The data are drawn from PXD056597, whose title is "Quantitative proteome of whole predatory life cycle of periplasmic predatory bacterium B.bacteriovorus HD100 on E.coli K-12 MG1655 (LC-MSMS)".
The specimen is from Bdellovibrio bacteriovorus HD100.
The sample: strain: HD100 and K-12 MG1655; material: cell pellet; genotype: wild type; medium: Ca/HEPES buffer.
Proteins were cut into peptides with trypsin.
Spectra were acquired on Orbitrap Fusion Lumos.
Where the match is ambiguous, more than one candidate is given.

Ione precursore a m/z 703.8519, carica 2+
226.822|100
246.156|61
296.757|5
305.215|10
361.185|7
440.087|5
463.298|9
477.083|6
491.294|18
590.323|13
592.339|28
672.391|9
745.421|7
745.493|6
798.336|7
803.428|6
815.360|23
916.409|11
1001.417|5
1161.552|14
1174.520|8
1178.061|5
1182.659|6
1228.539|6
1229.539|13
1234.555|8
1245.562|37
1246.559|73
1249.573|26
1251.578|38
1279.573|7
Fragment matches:
ion	m/z
y2	246.156
y3	361.185
y7	815.360
y8	916.409
b1	491.294
b2	592.339
b4	803.428
b7	1161.552
y7-NH3	798.336
a1	463.298
whole tag	305.215
Suggested sequence: [TMTpro]-WTPNNEDAR [high]
Formula: C54[13C]7H92N16[15N]2O20
Error: -1.3 ppm
Bond coverage: 5 of 8
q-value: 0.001
Source protein: Uncharacterized protein (Bd3026, Q6MIW9)
Taxon: Bdellovibrio bacteriovorus
Observed mass: 1405.689 Da
Order not fixed by the main ion series: P3-N4, N5-E6, A8-R9